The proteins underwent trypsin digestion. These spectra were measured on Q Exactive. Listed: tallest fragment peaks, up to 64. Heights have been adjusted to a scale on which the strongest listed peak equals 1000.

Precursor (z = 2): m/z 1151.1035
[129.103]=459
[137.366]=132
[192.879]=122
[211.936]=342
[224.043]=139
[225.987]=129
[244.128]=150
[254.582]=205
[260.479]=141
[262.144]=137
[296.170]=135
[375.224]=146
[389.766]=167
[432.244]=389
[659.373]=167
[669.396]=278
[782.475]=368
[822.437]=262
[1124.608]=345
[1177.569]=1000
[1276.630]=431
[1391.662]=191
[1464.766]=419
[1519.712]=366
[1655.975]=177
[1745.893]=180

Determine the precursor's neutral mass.
The value is 2300.192 Da, the product of (m/z − 1.00728) and 2.

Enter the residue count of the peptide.
It contains 23 residues.

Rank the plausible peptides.
KAGELGLLGADVPEEYGGLGLDK
Match confidence: firm

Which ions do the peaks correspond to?
| m/z | ion |
|---|---|
| 129.103 | y1-18 |
| 244.128 | y2-18 |
| 262.144 | y2 |
| 375.224 | y3 |
| 432.244 | y4 |
| 659.373 | y7 |
| 669.396 | b7 |
| 782.475 | b8 |
| 822.437 | y8 |
| 1177.569 | y11 |
| 1276.630 | y12 |
| 1391.662 | y13 |
| 1519.712 | y15 |
| 1745.893 | y17 |